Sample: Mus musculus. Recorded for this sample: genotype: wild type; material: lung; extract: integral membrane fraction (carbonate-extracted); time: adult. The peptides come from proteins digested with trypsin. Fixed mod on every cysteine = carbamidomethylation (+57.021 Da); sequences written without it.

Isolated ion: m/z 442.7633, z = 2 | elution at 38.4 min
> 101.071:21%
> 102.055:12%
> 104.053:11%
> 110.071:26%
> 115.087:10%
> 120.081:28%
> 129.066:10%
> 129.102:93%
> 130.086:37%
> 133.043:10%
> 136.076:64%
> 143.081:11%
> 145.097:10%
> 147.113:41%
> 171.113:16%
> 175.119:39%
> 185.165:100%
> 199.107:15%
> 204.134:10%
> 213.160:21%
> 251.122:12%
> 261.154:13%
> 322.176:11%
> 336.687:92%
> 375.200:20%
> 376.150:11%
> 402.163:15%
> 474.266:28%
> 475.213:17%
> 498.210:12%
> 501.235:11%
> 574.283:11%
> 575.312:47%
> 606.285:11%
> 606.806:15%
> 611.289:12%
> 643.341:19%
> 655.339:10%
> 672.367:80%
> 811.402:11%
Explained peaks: y1-H2O+ (129.102), y1-NH3+ (130.086), y1+ (147.113), internal PT-CO (171.113), a2+ (185.165), internal PT (199.107), b2+ (213.160), y2+ (261.154), y6++ (336.687), y3+ (375.200), y4+ (474.266), y5+ (575.312), y6-NH3+ (655.339), y6+ (672.367)
Candidate peptides: {"VIPTVNNK": "almost certain, 99%"}
PTMs: none
Mass error: -0.8 ppm
Explained intensity: 59%
Bonds covered: 6 of 7
Protein match: InaD-like protein (Patj, Q63ZW7)
Protein positions: 1171-1178
Organism: Mus musculus